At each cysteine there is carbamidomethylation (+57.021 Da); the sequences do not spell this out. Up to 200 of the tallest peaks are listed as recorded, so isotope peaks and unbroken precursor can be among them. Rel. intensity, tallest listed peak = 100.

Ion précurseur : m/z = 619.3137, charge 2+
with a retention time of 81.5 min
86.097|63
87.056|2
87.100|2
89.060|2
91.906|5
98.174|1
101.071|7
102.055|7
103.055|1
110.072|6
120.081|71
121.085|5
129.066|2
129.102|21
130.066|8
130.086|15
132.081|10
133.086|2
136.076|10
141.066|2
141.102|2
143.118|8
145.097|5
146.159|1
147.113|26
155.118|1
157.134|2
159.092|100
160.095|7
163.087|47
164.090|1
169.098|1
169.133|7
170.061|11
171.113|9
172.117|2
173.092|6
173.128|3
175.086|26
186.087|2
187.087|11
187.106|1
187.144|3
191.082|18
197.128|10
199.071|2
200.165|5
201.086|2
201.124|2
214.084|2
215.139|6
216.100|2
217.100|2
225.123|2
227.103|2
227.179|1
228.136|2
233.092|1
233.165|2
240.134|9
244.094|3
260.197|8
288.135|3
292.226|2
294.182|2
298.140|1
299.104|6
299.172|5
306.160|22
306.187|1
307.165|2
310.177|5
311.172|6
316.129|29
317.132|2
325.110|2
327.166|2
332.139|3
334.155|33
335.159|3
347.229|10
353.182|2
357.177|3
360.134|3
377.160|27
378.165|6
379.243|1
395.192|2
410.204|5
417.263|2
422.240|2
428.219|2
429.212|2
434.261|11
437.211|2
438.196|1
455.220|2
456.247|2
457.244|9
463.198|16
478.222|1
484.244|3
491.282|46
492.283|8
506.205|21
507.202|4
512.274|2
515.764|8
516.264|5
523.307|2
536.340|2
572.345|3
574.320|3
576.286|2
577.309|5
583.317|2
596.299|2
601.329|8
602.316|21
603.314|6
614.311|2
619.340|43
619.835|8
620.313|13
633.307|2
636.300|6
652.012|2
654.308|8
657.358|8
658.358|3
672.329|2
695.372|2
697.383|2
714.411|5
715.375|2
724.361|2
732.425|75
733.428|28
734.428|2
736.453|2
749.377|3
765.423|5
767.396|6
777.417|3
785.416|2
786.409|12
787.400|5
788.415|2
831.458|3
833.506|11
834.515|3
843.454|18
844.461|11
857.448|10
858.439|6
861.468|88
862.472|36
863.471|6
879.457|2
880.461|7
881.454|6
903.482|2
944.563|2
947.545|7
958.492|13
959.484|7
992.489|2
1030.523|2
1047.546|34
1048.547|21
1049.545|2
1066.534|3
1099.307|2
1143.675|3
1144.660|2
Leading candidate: [Carbamyl]-FWEIQGSSLK, 99%
Molecular formula: C57H84N14O17
Mass error: -0.8 ppm
Explained intensity: 61%
Bonds covered: 9 of 9
Identified fragments: immonium L/I (86.097); immonium L/I iso1 (87.100); immonium Q (101.071); immonium E (102.055); immonium F (120.081); immonium F iso1 (121.085); y1-H2O (129.102); y1-NH3 (130.086); y1 (147.113); immonium W (159.092); immonium W iso1 (160.095); a1 (163.087); a1 iso1 (164.090); int(SL-CO) (173.128); int(QG) (186.087); b1 (191.082); int(SL) (201.124); y2 (260.197); int(WE-CO) (288.135); int(IQG) (299.172); y6^2 (310.177); int(WE) (316.129); int(WE) iso1 (317.132); y3 (347.229); b2 (377.160); b2 iso1 (378.165); int(WEI) (429.212); y4 (434.261); y5 (491.282); y5 iso1 (492.283); b3 (506.205); y9-NH3^2 (515.764); y9-NH3^2 iso1 (516.264); y6-H2O (601.329); y6-NH3 (602.316); y6-NH3 iso1 (603.314); y7-H2O (714.411); y7 (732.425); y7 iso1 (733.428); y7 iso2 (734.428); y8-H2O (843.454); y8-H2O iso1 (844.461); y8 (861.468); y8 iso1 (862.472); y8 iso2 (863.471); y9-NH3 (1030.523); y9 (1047.546); y9 iso1 (1048.547); y9 iso2 (1049.545)

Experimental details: The sample derives from Homo sapiens. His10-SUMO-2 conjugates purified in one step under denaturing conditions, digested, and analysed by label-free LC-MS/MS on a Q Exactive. Conditions of this sample: strain: U2OS; treatment: hydroxyurea; time: 24 h; extract: His10-SUMO-2 conjugate purification (denaturing). Enzyme used for proteolysis: trypsin. Fragmentation | HCD.